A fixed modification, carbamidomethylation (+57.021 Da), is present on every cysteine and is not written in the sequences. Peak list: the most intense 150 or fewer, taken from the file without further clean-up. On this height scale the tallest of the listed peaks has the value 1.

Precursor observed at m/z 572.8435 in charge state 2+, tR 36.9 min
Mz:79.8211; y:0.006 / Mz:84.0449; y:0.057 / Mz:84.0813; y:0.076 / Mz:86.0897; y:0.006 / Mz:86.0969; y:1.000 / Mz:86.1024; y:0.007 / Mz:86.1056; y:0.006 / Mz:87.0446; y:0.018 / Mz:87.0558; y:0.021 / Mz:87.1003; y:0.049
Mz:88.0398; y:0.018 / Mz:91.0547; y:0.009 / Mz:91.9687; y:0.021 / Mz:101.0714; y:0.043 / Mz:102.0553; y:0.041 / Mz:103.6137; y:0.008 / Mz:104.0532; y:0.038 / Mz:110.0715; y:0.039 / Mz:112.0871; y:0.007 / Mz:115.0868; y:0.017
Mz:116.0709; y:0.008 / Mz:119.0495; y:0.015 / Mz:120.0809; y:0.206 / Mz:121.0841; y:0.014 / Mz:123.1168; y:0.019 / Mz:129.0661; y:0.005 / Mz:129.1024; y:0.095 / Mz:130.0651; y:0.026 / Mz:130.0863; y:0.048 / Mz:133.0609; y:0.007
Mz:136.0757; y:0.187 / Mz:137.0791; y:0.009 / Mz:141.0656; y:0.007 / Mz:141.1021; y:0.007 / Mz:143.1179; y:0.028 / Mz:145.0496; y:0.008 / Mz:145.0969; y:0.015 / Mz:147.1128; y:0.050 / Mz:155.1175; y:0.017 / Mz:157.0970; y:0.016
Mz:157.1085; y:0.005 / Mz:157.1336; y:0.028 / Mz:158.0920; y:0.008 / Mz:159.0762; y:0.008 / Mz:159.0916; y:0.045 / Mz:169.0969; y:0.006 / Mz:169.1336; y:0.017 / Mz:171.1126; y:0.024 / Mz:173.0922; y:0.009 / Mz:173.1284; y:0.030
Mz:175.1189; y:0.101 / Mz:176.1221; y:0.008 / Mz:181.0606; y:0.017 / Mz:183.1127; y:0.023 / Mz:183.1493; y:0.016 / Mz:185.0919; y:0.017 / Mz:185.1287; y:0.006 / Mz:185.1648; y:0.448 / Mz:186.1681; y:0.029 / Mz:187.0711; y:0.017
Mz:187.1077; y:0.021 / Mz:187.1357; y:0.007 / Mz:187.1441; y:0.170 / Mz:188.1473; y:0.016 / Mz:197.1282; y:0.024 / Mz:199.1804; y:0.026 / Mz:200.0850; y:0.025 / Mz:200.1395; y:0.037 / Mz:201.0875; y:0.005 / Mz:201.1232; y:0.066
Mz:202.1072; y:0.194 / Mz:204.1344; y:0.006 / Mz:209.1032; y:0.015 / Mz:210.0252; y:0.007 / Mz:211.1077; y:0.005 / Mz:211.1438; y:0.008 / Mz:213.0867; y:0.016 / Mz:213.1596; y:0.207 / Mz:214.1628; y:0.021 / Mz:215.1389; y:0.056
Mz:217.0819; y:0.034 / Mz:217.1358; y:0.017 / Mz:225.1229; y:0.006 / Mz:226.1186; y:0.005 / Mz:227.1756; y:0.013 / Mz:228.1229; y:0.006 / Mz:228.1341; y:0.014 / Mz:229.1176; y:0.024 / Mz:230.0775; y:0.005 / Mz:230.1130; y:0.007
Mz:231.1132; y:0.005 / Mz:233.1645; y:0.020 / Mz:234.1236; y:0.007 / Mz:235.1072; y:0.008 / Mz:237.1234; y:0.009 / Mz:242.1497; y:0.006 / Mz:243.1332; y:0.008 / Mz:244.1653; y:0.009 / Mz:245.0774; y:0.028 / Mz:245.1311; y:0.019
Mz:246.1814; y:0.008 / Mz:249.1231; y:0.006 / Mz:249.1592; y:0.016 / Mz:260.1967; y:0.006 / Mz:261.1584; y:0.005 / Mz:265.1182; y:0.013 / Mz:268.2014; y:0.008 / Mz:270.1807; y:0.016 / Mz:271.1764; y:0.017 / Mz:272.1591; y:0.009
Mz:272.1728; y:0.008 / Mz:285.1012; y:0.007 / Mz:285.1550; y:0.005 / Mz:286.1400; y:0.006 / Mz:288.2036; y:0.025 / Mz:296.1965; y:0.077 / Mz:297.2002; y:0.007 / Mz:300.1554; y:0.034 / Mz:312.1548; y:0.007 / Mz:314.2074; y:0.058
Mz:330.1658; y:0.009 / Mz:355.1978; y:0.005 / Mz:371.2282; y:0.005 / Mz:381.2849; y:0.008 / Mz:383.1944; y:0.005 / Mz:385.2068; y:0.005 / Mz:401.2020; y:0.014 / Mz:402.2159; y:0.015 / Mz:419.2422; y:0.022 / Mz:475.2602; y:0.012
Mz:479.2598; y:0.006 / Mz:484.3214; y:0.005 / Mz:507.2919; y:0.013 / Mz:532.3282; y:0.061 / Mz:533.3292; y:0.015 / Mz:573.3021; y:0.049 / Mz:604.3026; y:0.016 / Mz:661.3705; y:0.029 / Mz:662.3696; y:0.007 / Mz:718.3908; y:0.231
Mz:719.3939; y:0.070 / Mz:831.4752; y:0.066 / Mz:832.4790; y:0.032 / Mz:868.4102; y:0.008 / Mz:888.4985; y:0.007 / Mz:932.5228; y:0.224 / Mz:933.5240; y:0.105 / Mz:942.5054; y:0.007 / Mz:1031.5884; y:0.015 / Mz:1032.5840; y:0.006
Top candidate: IVTLGEIMLR - almost certain
PTMs: none; Calculated monoisotopic mass: 1143.6686 Da; Matched intensity: 64%; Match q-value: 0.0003; Precursor neutral mass: 1143.672 Da; Order not shown by the fragments: none
Fragment annotation: 86.0969: imm(L/I); 185.1648: a_2; 718.3908: y_6; 932.5228: y_8; 213.1596: b_2; 187.1441: int TL-CO; 933.5240: y_8+i; 175.1189: y_1; 296.1965: b_3-H2O; 719.3939: y_6+i; 201.1232: int VT; 831.4752: y_7; 532.3282: y_4; 314.2074: b_3; 84.0449: imm(E-H2O); 215.1389: int TL; 102.0553: imm(E); 104.0532: imm(M); 300.1554: int LGE; 832.4790: y_7+i; 173.1284: int VT-CO; 186.1681: a_2+i; 661.3705: y_5; 143.1179: int LG-CO; 288.2036: y_2; 171.1126: int LG; 197.1282: int TL-H2O; 183.1127: int VT-H2O; 419.2422: y_3; 214.1628: b_2+i; 245.1311: int IM; 271.1764: y_2-NH3; 187.0711: int GE; 217.1358: int IM-CO; 188.1473: int TL-CO+i; 533.3292: y_4+i; 402.2159: y_3-NH3; 1031.5884: y_9; 401.2020: int TLGE; 507.2919: y_9-H2O^2; 272.1591: int TLG; 159.0762: int GE-CO; 176.1221: y_1+i; 243.1332: int EI; 158.0920: y_1-NH3; 297.2002: b_3-H2O+i; 662.3696: y_5+i; 112.0871: imm(R-NH3); 1032.5840: y_9+i; 225.1229: int EI-H2O; 371.2282: int VTLG; 157.1085: y_1-H2O

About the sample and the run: Peptides were generated by digestion with trypsin. Setup: Q Exactive, HCD.